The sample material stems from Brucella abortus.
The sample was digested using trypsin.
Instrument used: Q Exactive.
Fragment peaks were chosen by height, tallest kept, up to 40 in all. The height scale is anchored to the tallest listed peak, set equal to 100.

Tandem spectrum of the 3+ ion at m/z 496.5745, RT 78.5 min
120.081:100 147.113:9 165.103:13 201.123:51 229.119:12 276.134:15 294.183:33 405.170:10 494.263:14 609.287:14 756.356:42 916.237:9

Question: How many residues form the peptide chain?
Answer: The peptide is 12 residues long.

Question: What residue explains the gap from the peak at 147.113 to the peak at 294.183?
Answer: The distance between the peaks is 147.070, which fits the residue mass of phenylalanine (F), 147.068.

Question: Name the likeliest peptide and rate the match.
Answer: DIFQEVFDAEFK
Confidence: 99%

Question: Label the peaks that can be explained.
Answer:
  147.113 y1
  294.183 y2
  494.263 y4
  609.287 y5
  756.356 y6
  229.119 b2
  201.123 a2
  276.134 int. FQ
  120.081 imm F

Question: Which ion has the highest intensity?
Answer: m/z: 120.081 | Ion: imm F | Description: the immonium ion of phenylalanine

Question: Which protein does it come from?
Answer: Isocitrate dehydrogenase [NADP] (BruAb1_1204, Q57CU2), residues 223 to 234.